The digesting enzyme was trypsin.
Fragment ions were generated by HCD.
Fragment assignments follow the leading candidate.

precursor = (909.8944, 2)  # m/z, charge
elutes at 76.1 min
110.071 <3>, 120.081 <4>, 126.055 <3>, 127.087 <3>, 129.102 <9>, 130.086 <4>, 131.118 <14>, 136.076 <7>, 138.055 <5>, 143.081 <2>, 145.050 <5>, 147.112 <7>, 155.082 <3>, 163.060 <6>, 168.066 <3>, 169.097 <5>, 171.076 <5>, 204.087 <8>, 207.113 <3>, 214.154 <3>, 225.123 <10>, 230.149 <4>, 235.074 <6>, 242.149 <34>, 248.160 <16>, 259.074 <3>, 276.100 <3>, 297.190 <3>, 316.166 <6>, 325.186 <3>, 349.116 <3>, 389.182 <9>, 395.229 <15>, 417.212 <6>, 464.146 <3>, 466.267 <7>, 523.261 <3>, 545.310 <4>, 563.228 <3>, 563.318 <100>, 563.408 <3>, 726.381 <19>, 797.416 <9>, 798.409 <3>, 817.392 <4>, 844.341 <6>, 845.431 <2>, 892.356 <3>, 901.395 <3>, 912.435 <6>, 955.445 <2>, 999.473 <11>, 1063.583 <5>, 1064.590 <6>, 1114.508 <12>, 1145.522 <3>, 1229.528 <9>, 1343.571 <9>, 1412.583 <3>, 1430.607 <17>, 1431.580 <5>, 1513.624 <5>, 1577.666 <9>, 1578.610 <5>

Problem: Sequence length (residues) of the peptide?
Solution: Residue count: 16.

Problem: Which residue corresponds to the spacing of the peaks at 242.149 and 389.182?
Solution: Between the peaks lies a gap of 147.033, matching methionine (M) with oxidation, for which the residue mass is 147.035.

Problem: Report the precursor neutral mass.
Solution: Neutral mass = 2 × (m/z − 1.00728) = 1817.774 Da.

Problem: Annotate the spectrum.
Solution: 147.11 (y1+) | 248.16 (y2+) | 395.23 (y3+) | 466.27 (y4+) | 563.32 (y5+) | 726.38 (y6+) | 797.42 (y7+) | 912.44 (y8+) | 999.47 (y9+) | 1114.51 (y10+) | 1229.53 (y11+) | 1343.57 (y12+) | 1430.61 (y13+) | 242.15 (b2+) | 389.18 (b3+) | 129.10 (y1-H2O+) | 130.09 (y1-NH3+) | 230.15 (y2-H2O+) | 545.31 (y5-H2O+) | 1412.58 (y13-H2O+) | 844.34 (y15-H2O++) | 225.12 (b2-NH3+) | 325.19 (b3-CH4SO+) | 214.15 (a2+) | 169.10 (internal-PA) | 235.07 (internal-M(ox)S) | 276.10 (internal-QM(ox)) | 316.17 (internal-PAF) | 349.12 (internal-M(ox)SN) | 417.21 (internal-PAFT) | 464.15 (internal-M(ox)SND) | 120.08 (immonium F) | 136.08 (immonium Y)

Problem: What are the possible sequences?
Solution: {"LQM(ox)SNDDSDAYPAFTK": "99%"}

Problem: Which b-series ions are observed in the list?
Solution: b2 and b3.

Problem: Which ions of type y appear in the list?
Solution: y1, y2, y3, y4, y5, y6, y7, y8, y9, y10, y11, y12 and y13.

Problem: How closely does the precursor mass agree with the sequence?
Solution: Referenced to the computed m/z of 909.8962, the error is -1.9 ppm.

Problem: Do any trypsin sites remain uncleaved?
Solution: No, none.